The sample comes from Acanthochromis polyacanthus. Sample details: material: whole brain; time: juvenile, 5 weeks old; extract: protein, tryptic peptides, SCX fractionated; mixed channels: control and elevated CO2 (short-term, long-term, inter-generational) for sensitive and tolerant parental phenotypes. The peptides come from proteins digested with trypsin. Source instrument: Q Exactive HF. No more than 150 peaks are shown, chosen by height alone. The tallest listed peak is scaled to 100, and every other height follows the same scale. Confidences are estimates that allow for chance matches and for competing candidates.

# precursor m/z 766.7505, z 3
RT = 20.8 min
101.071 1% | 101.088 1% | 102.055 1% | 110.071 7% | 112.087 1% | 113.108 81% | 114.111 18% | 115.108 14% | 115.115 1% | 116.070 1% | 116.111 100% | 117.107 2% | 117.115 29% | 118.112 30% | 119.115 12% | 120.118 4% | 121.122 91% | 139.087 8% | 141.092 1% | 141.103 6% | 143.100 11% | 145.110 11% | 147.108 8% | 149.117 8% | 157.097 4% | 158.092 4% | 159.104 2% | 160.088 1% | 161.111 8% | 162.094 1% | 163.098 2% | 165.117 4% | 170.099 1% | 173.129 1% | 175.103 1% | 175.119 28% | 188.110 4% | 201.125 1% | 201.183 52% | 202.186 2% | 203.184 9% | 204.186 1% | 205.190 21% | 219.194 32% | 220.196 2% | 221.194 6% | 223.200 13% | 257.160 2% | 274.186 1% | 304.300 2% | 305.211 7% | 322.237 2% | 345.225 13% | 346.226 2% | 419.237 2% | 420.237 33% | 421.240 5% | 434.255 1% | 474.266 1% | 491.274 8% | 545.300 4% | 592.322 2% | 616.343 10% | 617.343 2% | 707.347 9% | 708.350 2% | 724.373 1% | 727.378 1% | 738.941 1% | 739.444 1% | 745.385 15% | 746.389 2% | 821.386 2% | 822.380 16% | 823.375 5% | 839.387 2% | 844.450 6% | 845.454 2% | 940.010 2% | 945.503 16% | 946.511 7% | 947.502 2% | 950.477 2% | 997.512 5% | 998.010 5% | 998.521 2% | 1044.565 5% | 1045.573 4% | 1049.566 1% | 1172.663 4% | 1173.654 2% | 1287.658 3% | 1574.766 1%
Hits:
- [iTRAQ8plex]-DATDDK[iTRAQ8plex]VTVEAAEAVR (99%)
Precursor mass error: -1.2 ppm | Matched intensity: 68% | Bonds covered: 15 of 15 | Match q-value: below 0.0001 | Source protein: Isocitrate dehydrogenase [NADP] (A0A3Q1FSA6) | Protein positions: 112-127 | Neutral mass: 2297.230 Da
Peak identities:
* 175.119 = y1
* 274.186 = y2
* 345.225 = y3
* 474.266 = y4
* 545.300 = y5
* 616.343 = y6
* 745.385 = y7
* 844.450 = y8
* 945.503 = y9
* 1044.565 = y10
* 738.941 = y11^2+
* 940.010 = y15^2+
* 420.237 = b1
* 491.274 = b2
* 592.322 = b3
* 707.347 = b4
* 822.380 = b5
* 158.092 = y1-17
* 257.160 = y2-17
* 727.378 = y7-18
* 102.055 = imm E
* 112.087 = imm R-17
* 305.211 = intact tag
* 113.108 = reporter ion
* 114.111 = reporter ion
* 115.108 = reporter ion
* 115.115 = reporter ion
* 116.111 = reporter ion
* 117.107 = reporter ion
* 117.115 = reporter ion
* 118.112 = reporter ion
* 119.115 = reporter ion
* 120.118 = reporter ion
* 121.122 = reporter ion
* 346.226 = y3 isotope
* 421.240 = b1 isotope
* 617.343 = y6 isotope
* 708.350 = b4 isotope
* 739.444 = y11^2+ isotope
* 746.389 = y7 isotope
* 845.454 = y8 isotope
* 946.511 = y9 isotope
* 1045.573 = y10 isotope